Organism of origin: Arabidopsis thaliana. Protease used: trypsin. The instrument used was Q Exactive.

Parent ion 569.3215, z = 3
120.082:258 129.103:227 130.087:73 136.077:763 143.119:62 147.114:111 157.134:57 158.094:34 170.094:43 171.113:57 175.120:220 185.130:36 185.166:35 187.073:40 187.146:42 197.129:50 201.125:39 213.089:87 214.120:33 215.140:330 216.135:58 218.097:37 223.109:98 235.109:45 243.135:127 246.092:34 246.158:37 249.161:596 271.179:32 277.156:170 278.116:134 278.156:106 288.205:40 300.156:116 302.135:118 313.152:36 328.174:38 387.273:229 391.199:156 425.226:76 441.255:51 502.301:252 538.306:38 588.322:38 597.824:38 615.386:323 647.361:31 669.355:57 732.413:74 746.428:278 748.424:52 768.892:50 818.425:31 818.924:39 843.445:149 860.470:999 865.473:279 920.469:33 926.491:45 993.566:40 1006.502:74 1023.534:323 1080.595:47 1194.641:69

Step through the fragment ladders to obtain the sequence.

Precursor (3+) at m/z 569.3215: neutral mass 1704.943 Da.

y series, C-terminal residue first, counted from water plus a proton (19.018):
y1 147.114: +128.096 = K
y2 278.156: +131.042 = M
y3 425.226: +147.070 = F
y4 538.306: +113.080 = L/I
y5 669.355: +131.049 = M
y7 865.473: +196.118 = a gap that could be P + V
y8 993.566: +128.093 = K
y9 1080.595: +87.029 = S
y10 1194.641: +114.046 = N
From the final y ion to the full peptide (MH+): 511.31 = a gap that this step does not resolve

b ladder, starting at 1.007 for a proton, read from the N-terminus:
b2 243.135: +242.128 = a gap that could be E + L/I, or K + N
b3 300.156: +57.021 = G

The complement of y 1194.641 lies 212.16 from b 300.156: a gap that could be L/I + V

Result: [242.128]G[212.16]NSK[196.118]MLFMK, incomplete where a mass is shown. Read L as L or I.

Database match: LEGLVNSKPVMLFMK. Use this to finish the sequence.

242.128 Da is LE, whose residues add up to 242.127.
212.16 Da is LV, whose residues add up to 212.152.
196.118 Da is PV, whose residues add up to 196.121.
Peptide mass: 1704.931 Da (calculated).

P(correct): 99%
Peak assignments:
147.114  y1+
278.156  y2+
425.226  y3+
538.306  y4+
669.355  y5+
865.473  y7+
993.566  y8+
1080.595  y9+
1194.641  y10+
597.824  y10++
647.361  y11++
732.413  y13++
243.135  b2+
300.156  b3+
129.103  y1-H2O+
130.087  y1-NH3+
215.140  a2+
441.255  internal PVML
588.322  internal PVMLF
120.082  imm F